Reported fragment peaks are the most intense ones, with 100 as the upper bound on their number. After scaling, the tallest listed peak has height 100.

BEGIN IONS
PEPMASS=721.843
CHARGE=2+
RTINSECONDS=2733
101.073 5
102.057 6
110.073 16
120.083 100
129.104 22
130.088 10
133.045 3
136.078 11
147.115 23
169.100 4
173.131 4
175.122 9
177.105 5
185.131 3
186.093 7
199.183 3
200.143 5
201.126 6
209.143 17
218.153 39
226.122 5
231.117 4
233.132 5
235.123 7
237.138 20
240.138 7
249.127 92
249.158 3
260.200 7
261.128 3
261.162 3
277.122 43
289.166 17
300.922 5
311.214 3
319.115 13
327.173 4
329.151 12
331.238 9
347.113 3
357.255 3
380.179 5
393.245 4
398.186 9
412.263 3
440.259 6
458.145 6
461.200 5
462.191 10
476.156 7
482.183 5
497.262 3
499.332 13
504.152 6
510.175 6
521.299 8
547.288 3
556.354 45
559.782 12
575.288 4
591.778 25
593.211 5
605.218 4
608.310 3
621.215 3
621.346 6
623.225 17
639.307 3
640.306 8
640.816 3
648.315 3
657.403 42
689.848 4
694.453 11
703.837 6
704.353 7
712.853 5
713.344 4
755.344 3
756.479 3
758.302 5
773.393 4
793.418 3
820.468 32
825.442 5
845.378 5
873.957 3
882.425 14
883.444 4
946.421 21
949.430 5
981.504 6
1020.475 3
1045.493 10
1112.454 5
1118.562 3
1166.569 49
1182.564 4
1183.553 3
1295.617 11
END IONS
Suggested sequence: YPHVTFFM[+15.9949]N[+0.9840]GGR (confidence 0.70)
Measured neutral mass: 1441.671 Da
Peak annotations: 175.122 [y1], 289.166 [y3], 845.378 [y7], 946.421 [y8], 1045.493 [y9], 1182.564 [y10], 591.778 [y10²⁺], 640.306 [y11²⁺], 261.128 [b2], 398.186 [b3], 497.262 [b4], 882.425 [y8-CH4SO], 559.782 [y10-CH4SO²⁺], 608.310 [y11-CH4SO²⁺], 380.179 [b3-H2O], 233.132 [a2], 110.073 [immonium H], 120.083 [immonium F], 136.078 [immonium Y]

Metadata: Conditions of this sample: material: bacterial cells; medium: meat simulation medium; time: exponential growth phase. Digestion enzyme: trypsin. Instrument: Q Exactive HF-X; fragmentation: HCD.